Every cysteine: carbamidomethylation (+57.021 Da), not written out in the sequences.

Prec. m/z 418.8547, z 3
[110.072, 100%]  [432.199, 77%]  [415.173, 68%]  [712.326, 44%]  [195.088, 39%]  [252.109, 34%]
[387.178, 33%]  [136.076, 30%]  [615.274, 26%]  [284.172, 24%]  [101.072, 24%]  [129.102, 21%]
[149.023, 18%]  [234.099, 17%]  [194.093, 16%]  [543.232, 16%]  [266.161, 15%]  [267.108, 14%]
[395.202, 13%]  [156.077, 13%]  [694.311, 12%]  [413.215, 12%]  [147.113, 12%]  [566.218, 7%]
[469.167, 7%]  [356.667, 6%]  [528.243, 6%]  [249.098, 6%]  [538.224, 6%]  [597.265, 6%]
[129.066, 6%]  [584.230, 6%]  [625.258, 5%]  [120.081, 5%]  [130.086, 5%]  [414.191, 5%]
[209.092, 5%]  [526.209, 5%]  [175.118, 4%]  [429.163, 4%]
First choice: HGGYQPSDEHK
Confidence: confident
Mods: none
Molecular formula: C53H75N17O19
Matched intensity: 79%
Bond coverage: 9 of 10
Assignments: imm. Q at 101.072, imm. H at 110.072, y1-H2O at 129.102, y1-NH3 at 130.086, imm. Y at 136.076, y1 at 147.113, b2 at 195.088, b3-H2O at 234.099, int(EH-H2O) at 249.098, b3 at 252.109, y2-H2O at 266.161, int(EH) at 267.108, y2 at 284.172, y6++ at 356.667, a4 at 387.178, y3-H2O at 395.202, y3 at 413.215, b4 at 415.173, int(PSDE) at 429.163, int(SDEH) at 469.167, b5-NH3 at 526.209, y4 at 528.243, b5 at 543.232, int(PSDEH) at 566.218, y5-H2O at 597.265, y5 at 615.274, y6-H2O at 694.311, y6 at 712.326

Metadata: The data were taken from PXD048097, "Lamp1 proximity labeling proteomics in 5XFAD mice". The sample was taken from Mus musculus. The sample: treatment: proximity labeling with Lamp1 bait. Proteolysis was carried out with trypsin. The measurements used Q Exactive as the mass spectrometer and HCD for fragmentation.